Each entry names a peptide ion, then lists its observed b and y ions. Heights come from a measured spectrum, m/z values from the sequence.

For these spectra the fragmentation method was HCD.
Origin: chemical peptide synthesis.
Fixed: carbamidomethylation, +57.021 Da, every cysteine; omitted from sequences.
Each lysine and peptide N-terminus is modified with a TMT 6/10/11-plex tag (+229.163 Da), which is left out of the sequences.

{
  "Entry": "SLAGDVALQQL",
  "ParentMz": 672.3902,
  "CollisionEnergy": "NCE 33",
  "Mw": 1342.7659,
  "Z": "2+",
  "peaks": [[843.477,1.00,"b7"],[673.372,0.60,"b5"],[956.561,0.42,"b8"],[772.440,0.39,"b6"],[1084.620,0.23,"b9"],[260.160,0.22,"y2"],[501.323,0.07,"b3"],[132.102,0.05,"y1"],[388.219,0.05,"y3"],[430.286,0.04,"b2"],[317.202,0.02,"b1"],[558.345,0.02,"b4"]]
}

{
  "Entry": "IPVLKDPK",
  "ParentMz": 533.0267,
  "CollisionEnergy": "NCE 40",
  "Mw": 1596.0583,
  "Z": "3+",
  "peaks": [[473.328,1.00,"y2"],[343.254,0.49,"b1"],[627.913,0.43,"y7++"],[562.876,0.19,"b6++"],[376.276,0.09,"y1"],[529.852,0.07,"y5++"],[588.355,0.05,"y3"],[539.375,0.03,"b3"],[579.387,0.03,"y6++"],[440.307,0.02,"b2"],[652.460,0.02,"b4"],[505.362,0.01,"b5++"],[945.613,0.01,"y4"],[1058.697,0.01,"y5"],[1124.744,0.01,"b6"]]
}

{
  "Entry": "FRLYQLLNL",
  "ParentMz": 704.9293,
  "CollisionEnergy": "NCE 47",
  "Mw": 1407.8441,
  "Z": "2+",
  "peaks": [[469.276,1.00,"b5++"],[809.487,0.41,"b4"],[937.546,0.41,"b5"],[377.239,0.21,"b1"],[533.340,0.20,"b2"],[525.819,0.18,"b6++"],[1050.630,0.11,"b6"],[246.145,0.09,"y2"],[132.102,0.07,"y1"],[646.424,0.07,"b3"],[582.361,0.04,"b7++"]]
}

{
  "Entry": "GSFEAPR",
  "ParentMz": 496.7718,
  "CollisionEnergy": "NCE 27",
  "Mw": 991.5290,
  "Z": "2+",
  "peaks": [[343.209,1.00,"y3"],[650.335,0.78,"b4"],[721.372,0.48,"b5"],[175.119,0.24,"y1"],[272.172,0.11,"y2"],[521.292,0.08,"b3"],[818.425,0.07,"b6"],[287.192,0.06,"b1"],[374.224,0.04,"b2"],[706.352,0.04,"y6"],[619.320,0.03,"y5"],[472.251,0.02,"y4"]]
}

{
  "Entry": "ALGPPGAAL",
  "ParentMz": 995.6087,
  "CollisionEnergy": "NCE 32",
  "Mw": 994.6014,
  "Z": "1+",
  "peaks": [[525.303,1.00,"y6"],[471.313,0.77,"b3"],[414.291,0.62,"b2"],[301.207,0.49,"b1"],[793.477,0.33,"b7"],[864.514,0.22,"b8"],[568.366,0.19,"b4"],[722.440,0.17,"b6"],[582.325,0.16,"y7"],[428.250,0.15,"y5"],[695.409,0.05,"y8"]]
}

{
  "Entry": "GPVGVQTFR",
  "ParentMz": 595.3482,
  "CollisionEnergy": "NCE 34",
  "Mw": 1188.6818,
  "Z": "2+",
  "peaks": [[175.119,1.00,"y1"],[639.403,0.96,"b5"],[540.334,0.82,"b4"],[767.461,0.73,"b6"],[287.192,0.71,"b1"],[903.505,0.60,"y8"],[868.509,0.47,"b7"],[483.313,0.38,"b3"],[707.383,0.33,"y6"],[1015.577,0.29,"b8"],[322.187,0.15,"y2"],[384.244,0.13,"b2"],[551.294,0.12,"y4"],[423.235,0.11,"y3"],[806.452,0.08,"y7"],[650.362,0.06,"y5"],[452.256,0.04,"y8++"]]
}

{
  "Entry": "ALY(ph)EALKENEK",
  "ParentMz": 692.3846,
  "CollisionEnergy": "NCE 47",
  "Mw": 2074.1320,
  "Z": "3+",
  "peaks": [[301.207,1.00,"b1"],[376.276,0.82,"y1"],[414.291,0.58,"b2"],[786.364,0.36,"b4"],[748.404,0.34,"y4"],[857.401,0.28,"b5"],[619.361,0.26,"y3"],[657.321,0.24,"b3"],[505.318,0.21,"y2"],[970.485,0.18,"b6"],[645.395,0.06,"y7++"]]
}

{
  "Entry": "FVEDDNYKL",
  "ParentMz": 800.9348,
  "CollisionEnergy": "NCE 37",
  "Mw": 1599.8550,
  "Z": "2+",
  "peaks": [[377.239,1.00,"b1"],[835.404,0.69,"b5"],[766.466,0.62,"y4"],[720.377,0.56,"b4"],[476.307,0.42,"b2"],[489.360,0.42,"y2"],[881.493,0.34,"y5"],[605.350,0.33,"b3"],[949.446,0.31,"b6"],[735.387,0.30,"b8++"],[1125.562,0.24,"y7"],[1224.631,0.24,"y8"],[652.423,0.22,"y3"],[996.520,0.22,"y6"],[1112.510,0.22,"b7"]]
}

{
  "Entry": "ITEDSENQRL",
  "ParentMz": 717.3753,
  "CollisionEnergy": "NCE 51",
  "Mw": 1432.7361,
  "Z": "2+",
  "peaks": [[688.371,1.00,"b4"],[343.254,0.66,"b1"],[444.302,0.34,"b2"],[573.345,0.33,"b3"],[775.404,0.25,"b5"],[746.379,0.21,"y6"],[288.203,0.13,"y2"],[530.305,0.11,"y4"],[546.252,0.06,"y9++"],[132.102,0.05,"y1"],[416.262,0.04,"y3"],[904.446,0.04,"b6"],[659.347,0.03,"y5"],[1091.496,0.03,"y9"]]
}

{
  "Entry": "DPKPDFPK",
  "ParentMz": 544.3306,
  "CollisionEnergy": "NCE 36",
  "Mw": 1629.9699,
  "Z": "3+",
  "peaks": [[506.297,1.00,"b5++"],[643.897,0.75,"y7++"],[345.197,0.62,"b1"],[620.397,0.44,"y3"],[473.328,0.27,"y2"],[832.477,0.23,"y5"],[376.276,0.18,"y1"],[400.258,0.15,"b3++"],[579.832,0.08,"b6++"],[595.371,0.03,"y6++"],[1011.588,0.03,"b5"],[237.168,0.02,"y2++"],[735.424,0.02,"y4"],[799.508,0.02,"b3"],[442.250,0.01,"b2"],[628.358,0.01,"b7++"],[1158.656,0.01,"b6"]]
}

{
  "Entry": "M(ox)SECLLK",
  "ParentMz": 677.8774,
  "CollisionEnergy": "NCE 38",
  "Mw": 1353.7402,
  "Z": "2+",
  "peaks": [[376.276,1.00,"y1"],[489.360,0.39,"y2"],[978.549,0.26,"y6"],[762.474,0.25,"y4"],[891.517,0.19,"y5"],[377.206,0.18,"b1"],[602.444,0.18,"y3"],[593.280,0.06,"b3"],[753.311,0.05,"b4"],[866.395,0.05,"b5"],[464.238,0.04,"b2"]]
}

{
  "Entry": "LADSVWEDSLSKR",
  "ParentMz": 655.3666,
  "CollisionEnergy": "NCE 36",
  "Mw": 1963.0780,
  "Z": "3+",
  "peaks": [[410.266,1.00,"y5++"],[715.419,0.41,"b5"],[529.318,0.37,"b3"],[718.391,0.36,"y10++"],[1145.568,0.26,"b8"],[616.350,0.24,"b4"],[811.423,0.23,"y12++"],[175.119,0.22,"y1"],[467.780,0.22,"y6++"],[895.490,0.17,"b12++"],[343.254,0.16,"b1"],[901.498,0.12,"b6"],[625.341,0.10,"y8++"],[1249.674,0.10,"y8"],[819.525,0.09,"y5"],[934.552,0.09,"y6"],[414.291,0.08,"b2"],[1030.541,0.08,"b7"],[1063.594,0.08,"y7"],[775.904,0.07,"y11++"],[310.208,0.03,"y3++"],[366.750,0.03,"y4++"],[532.301,0.03,"y7++"],[619.409,0.03,"y3"],[674.875,0.03,"y9++"],[266.692,0.02,"y2++"],[732.493,0.02,"y4"],[1348.742,0.02,"y9"],[1345.684,0.01,"b10"],[1435.774,0.01,"y10"],[1550.801,0.01,"y11"],[1621.838,0.01,"y12"]]
}

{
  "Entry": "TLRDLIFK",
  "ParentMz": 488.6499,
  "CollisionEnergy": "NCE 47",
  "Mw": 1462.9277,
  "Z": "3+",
  "peaks": [[523.344,1.00,"y2"],[376.276,0.89,"y1"],[358.219,0.86,"b4++"],[331.218,0.50,"b1"],[444.302,0.36,"b2"],[300.705,0.21,"b3++"],[636.428,0.18,"y3"],[414.761,0.11,"b5++"],[715.430,0.08,"b4"],[471.303,0.07,"b6++"],[749.512,0.06,"y4"],[600.403,0.04,"b3"],[828.514,0.04,"b5"],[864.539,0.04,"y5"],[544.837,0.03,"b7++"],[941.598,0.03,"b6"],[567.366,0.01,"y7++"]]
}